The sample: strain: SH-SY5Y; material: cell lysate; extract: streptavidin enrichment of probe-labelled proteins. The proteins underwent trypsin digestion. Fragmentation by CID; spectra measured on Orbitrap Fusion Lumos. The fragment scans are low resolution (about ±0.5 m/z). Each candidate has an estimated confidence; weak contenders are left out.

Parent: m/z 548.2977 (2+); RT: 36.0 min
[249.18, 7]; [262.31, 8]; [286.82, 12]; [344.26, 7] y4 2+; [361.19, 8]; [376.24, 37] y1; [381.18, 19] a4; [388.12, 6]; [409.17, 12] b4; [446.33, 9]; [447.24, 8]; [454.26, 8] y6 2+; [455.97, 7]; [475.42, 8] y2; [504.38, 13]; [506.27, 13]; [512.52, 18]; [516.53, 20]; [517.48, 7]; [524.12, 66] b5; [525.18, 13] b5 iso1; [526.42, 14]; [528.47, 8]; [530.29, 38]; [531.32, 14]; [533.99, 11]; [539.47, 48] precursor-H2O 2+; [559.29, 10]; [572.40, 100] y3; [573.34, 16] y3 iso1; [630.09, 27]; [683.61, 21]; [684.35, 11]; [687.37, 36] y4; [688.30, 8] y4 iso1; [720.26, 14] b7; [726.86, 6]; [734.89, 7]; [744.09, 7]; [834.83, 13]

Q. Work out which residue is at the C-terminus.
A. K, that is, lysine.

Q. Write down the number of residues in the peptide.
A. A total of 8 residues.

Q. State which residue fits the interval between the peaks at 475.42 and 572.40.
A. Observed 96.98, residue mass 97.05, matched to proline (P).

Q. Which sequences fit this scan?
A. STGYDPVK(tmt) - high, 99%

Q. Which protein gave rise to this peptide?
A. SUMO-activating enzyme subunit 2 (UBA2, Q9UBT2), residues 246 to 253.

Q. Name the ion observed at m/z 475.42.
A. The signal at m/z 475.42 is annotated y2: the last 2 residues (VK), charge 1+.

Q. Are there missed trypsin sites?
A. The peptide contains none.

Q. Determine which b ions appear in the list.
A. b4, b5 and b7.